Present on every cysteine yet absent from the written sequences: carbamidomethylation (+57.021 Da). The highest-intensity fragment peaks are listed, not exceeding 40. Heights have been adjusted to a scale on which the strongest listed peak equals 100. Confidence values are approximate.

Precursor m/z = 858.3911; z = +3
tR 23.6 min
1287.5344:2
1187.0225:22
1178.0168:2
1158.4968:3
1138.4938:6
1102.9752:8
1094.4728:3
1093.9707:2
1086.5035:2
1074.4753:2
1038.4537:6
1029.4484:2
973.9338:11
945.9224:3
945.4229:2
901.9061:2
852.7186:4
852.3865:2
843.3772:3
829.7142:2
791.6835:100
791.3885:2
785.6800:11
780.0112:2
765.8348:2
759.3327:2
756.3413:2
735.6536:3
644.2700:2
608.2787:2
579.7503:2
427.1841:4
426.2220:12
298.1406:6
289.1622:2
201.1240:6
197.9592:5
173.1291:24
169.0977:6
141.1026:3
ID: SLPAEEGSSGKKDEGGGGSSSQDHGGR 99%
PTMs: none | Error: +5.0 ppm | Organism: Homo sapiens | Precursor neutral mass: 2572.151 Da
Peak annotations:
- internal PA-CO, 141.1026
- internal PA, 169.0977
- a2+, 173.1291
- b2+, 201.1240
- y3+, 289.1622
- internal PAE, 298.1406
- y4+, 426.2220
- internal PAEE, 427.1841
- y13++, 579.7503
- y14++, 644.2700
- y7+, 756.3413
- y24+++, 759.3327
- y16++, 765.8348
- y25+++, 791.6835
- y8+, 843.3772
- p-H2O+++, 852.3865
- p-NH3+++, 852.7186
- y19++, 901.9061
- y20++, 945.4229
- y20++ iso1, 945.9224
- y21++, 973.9338
- y22-H2O++, 1029.4484
- y22++, 1038.4537
- b23++, 1074.4753
- y23-H2O++, 1093.9707
- y23-NH3++, 1094.4728
- y23++, 1102.9752
- y24++, 1138.4938
- y13+, 1158.4968
- y25-H2O++, 1178.0168
- y25++, 1187.0225
- y14+, 1287.5344

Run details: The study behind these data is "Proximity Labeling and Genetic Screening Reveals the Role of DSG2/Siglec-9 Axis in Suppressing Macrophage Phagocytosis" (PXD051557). Sample: Homo sapiens. Sample details: strain: A375 melanoma cell line; material: cells; extract: streptavidin enrichment of biotinylated proteins. The peptides result from digestion with trypsin. Tandem mass spectra were obtained on Q Exactive by means of HCD fragmentation.